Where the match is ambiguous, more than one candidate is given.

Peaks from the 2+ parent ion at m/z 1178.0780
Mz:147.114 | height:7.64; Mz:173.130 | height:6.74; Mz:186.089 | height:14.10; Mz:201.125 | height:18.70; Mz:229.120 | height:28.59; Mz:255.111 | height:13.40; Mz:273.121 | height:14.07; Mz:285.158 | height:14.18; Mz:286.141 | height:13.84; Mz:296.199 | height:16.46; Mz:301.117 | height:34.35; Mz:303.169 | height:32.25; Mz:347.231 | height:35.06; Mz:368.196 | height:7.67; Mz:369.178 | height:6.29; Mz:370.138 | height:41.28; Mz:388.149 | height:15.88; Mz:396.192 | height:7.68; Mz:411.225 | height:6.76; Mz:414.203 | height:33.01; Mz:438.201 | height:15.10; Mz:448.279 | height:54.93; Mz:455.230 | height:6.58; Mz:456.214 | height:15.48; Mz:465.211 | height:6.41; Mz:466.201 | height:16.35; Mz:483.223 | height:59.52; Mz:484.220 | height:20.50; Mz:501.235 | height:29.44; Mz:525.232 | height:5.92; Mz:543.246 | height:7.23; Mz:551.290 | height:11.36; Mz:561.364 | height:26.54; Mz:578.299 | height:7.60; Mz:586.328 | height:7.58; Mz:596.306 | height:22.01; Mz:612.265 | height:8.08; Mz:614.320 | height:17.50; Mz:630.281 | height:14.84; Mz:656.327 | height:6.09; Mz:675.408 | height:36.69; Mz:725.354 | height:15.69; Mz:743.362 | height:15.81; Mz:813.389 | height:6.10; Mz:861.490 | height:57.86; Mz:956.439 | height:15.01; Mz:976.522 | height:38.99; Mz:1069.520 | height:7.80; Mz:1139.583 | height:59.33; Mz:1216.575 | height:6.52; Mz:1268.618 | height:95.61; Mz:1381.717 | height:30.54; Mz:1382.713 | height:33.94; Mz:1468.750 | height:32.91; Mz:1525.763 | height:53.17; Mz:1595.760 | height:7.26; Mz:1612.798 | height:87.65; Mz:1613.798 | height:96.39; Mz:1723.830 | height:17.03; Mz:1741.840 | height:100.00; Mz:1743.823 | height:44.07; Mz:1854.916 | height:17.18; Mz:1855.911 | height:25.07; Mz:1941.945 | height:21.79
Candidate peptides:
  IDGQSIESGSIEYDWNLTSLK - almost certain
Modifications: none; Molecular formula: C103H159N25O38; Calculated monoisotopic mass: 2354.1278 Da; Share of listed intensity explained: 80%; Bonds covered: 18 of 20; Taxon: Homo sapiens; Observed mass: 2354.141 Da; Residues whose order the peaks leave open: I1-D2, S19-L20
Annotated peaks:
* 1741.840 = y15
* 1613.798 = y14 isotope
* 1268.618 = y10
* 1612.798 = y14
* 483.223 = b5-18
* 1139.583 = y9
* 861.490 = y7
* 448.279 = y4
* 1525.763 = y13
* 976.522 = y8
* 675.408 = y6
* 347.231 = y3
* 301.117 = int DGQ
* 1382.713 = y11 isotope
* 414.203 = b4
* 1468.750 = y12
* 1381.717 = y11
* 501.235 = b5
* 229.120 = b2
* 561.364 = y5
* 1855.911 = y16 isotope
* 596.306 = b6-18
* 1941.945 = y17
* 201.125 = a2
* 614.320 = b6
* 1854.916 = y16
* 1723.830 = y15-18
* 388.149 = int DGQS
* 743.362 = b7
* 725.354 = b7-18
* 956.439 = b10-18
* 186.089 = int GQ
* 273.121 = int GQS
* 286.141 = b3
* 255.111 = int GQS-18
* 1069.520 = b11-18
* 396.192 = b4-18
* 147.114 = y1
* 1595.760 = y14-17
* 1216.575 = b12

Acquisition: Sample organism: Homo sapiens. The peptides come from proteins digested with trypsin. Spectra were acquired by HCD fragmentation.